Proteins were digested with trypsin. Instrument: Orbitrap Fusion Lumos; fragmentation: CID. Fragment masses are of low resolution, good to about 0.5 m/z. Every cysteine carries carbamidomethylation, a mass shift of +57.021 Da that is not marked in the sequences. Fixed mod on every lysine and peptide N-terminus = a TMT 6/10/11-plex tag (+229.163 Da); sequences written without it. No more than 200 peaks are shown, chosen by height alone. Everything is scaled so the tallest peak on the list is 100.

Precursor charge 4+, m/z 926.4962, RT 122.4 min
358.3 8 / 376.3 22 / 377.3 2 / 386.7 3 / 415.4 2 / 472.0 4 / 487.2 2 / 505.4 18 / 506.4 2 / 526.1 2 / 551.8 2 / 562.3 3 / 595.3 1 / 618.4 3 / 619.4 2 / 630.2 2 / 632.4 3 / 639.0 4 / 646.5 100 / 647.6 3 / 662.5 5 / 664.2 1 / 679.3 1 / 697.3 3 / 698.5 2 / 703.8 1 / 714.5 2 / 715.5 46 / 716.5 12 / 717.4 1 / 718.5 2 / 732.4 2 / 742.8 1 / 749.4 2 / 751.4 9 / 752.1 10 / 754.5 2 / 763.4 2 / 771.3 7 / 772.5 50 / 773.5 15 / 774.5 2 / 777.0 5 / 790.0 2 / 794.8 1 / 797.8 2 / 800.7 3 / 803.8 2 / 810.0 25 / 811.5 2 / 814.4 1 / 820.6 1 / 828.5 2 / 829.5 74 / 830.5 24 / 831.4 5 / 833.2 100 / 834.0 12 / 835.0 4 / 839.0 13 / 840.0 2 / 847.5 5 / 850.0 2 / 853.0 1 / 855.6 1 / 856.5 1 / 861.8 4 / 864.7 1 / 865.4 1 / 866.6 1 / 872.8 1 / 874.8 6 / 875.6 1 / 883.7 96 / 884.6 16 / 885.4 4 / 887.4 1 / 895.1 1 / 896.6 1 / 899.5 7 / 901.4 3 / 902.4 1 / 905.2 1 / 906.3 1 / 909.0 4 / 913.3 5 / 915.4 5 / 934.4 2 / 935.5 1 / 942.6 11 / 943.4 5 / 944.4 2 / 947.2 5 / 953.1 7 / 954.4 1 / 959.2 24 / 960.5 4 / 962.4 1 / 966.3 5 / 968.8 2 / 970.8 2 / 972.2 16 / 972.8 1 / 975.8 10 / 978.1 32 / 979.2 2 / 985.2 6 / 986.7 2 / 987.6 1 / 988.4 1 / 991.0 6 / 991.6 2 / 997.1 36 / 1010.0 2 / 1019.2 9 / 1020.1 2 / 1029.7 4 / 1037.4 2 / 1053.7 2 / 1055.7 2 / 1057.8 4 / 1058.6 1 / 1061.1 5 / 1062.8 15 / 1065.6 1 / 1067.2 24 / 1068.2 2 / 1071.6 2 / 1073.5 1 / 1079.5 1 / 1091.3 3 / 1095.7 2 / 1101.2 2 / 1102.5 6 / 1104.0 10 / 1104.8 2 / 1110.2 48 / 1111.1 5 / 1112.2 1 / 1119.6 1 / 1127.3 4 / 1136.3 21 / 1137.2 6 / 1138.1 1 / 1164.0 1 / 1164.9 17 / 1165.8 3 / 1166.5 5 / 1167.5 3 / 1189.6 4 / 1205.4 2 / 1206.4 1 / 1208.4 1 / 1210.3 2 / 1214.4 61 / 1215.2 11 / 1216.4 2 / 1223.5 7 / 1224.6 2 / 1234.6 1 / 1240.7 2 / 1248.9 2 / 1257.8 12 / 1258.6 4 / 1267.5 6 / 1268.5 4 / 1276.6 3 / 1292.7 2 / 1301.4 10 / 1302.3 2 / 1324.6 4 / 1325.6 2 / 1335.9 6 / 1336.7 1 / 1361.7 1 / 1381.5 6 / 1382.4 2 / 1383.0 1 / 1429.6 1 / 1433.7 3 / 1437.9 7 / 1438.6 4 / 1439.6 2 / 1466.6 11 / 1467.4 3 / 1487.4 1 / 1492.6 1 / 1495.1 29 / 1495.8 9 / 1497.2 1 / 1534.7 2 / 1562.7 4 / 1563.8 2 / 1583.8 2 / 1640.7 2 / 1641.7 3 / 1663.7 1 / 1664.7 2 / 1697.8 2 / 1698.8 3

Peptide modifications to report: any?
No reportable modification.

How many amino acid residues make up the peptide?
Residues: 28.

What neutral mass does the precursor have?
3701.956 Da, which is the difference m/z − 1.00728 multiplied by 4.

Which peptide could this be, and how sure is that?
NFQLDSKPLYTPSSSFGVSSCLGGPLEK - confident

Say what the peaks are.
376.3: y1 +K
505.4: y2 +E
618.4: y3 +L
715.5: y4 +P
772.5: y5 +G
829.5: y6 +G
942.6: y7 +L
1102.5: y8 +C
1189.6: y9 +S
1276.6: y10 +S
732.4: b4
847.5: b5 +D
646.5: b7^2 +SK
751.4: b9^2 +PL
833.2: b10^2 +Y
883.7: b11^2 +T
975.8: b13^2 +PS
1019.2: b14^2 +S
1062.8: b15^2 +S
1136.3: b16^2 +F
1164.9: b17^2 +G
1214.4: b18^2 +V
1257.8: b19^2 +S
1301.4: b20^2 +S
1437.9: b22^2 +CL
1466.6: b23^2 +G
1495.1: b24^2 +G
377.3: y1 iso1
506.4: y2 iso1
716.5: y4 iso1
773.5: y5 iso1
830.5: y6 iso1
943.4: y7 iso1

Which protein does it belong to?
Laminin subunit alpha-3 (LAMA3, Q16787), residues 3130 to 3157.

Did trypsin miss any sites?
No missed sites.